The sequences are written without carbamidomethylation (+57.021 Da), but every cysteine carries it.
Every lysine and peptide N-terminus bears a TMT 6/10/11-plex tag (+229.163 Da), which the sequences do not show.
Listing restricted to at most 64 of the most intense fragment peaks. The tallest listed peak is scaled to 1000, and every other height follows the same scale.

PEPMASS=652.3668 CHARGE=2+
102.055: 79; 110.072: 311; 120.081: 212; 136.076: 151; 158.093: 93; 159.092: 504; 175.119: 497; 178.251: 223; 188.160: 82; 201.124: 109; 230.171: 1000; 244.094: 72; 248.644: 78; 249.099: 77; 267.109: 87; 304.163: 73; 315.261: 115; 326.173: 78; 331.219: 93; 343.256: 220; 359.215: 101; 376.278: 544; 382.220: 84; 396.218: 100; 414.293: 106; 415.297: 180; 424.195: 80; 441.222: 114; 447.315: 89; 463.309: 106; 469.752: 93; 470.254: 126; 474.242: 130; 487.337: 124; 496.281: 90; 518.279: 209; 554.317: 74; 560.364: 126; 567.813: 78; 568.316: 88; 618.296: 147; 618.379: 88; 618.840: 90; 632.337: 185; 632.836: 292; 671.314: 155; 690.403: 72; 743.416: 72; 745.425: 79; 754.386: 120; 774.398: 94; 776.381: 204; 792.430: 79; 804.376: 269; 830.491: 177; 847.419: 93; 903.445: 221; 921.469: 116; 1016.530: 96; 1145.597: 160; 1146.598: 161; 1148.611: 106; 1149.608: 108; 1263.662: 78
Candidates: {"EDSGWVLLR": "high, 99%"}
PTMs: only the fixed ones | Elemental formula: C56[13C]4H95N14[15N]O17 | Explained intensity: 36% | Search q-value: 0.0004 | Protein: Ribosomal protein L11 methyltransferase (prmA, B8FUN2) | Protein's organism: Desulfitobacterium hafniense | Measured neutral mass: 1302.719 Da | Order taken from the database: S3-G4
Matched peaks: y1 175.119, y7 830.491, b1 359.215, b2 474.242, b4 618.296, b5 804.376, b6 903.445, b7 1016.530, y1-NH3 158.093, a1 331.219, a5 776.381, imm. E 102.055, imm. W 159.092, whole tag 230.171

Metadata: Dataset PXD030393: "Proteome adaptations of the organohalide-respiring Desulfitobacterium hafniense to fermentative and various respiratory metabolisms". Sample organism: Desulfitobacterium hafniense DCB-2. The sample: strain: DCB-2; material: cells; extract: OFF-Gel peptide fraction; fraction: 01. Protease for the digest: trypsin. Fragmentation: HCD; instrument: Orbitrap Fusion Lumos.